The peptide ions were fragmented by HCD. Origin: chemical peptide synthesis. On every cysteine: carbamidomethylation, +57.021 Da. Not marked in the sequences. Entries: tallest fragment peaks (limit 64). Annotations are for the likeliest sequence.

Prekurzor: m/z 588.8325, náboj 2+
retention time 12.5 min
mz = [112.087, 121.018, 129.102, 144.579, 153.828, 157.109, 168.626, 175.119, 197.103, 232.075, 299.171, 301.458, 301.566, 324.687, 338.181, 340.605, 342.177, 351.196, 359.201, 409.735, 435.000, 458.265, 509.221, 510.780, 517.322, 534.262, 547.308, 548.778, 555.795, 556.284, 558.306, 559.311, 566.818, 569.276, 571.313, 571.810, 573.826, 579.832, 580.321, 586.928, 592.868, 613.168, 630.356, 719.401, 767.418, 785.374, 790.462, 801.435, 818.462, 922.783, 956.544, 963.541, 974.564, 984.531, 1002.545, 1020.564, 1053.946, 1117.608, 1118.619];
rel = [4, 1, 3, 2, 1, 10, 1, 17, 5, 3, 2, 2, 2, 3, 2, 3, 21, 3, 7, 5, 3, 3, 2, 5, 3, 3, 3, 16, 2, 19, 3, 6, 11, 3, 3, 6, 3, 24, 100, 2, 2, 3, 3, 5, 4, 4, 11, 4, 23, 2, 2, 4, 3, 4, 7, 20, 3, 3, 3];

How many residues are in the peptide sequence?
Its length is 11 residues.

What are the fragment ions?
112.087 R-NH3 immonium | 157.109 y1-H2O | 175.119 y1 | 197.103 b2-NH3 | 324.687 b6^2 | 338.181 VHT internal | 342.177 y3-NH3 | 351.196 b7-H2O^2 | 359.201 y3 | 409.735 b8^2 | 458.265 y4 | 510.780 y10^2 | 547.308 b5 | 579.832 prec-H2O^2 | 580.321 prec-NH3^2 | 630.356 y6 | 719.401 b7 | 767.418 y7 | 790.462 a8 | 801.435 b8-NH3 | 818.462 b8 | 963.541 y9 | 984.531 b10-H2O | 1002.545 b10 | 1020.564 y10

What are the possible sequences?
RGPVHTAVPSR, 0.99

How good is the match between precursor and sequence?
From the calculated m/z, 588.8334, an error of -1.6 ppm follows.

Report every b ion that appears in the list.
b5, b6, b7, b8 and b10.

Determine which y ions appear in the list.
y1, y3, y4, y6, y7, y9 and y10.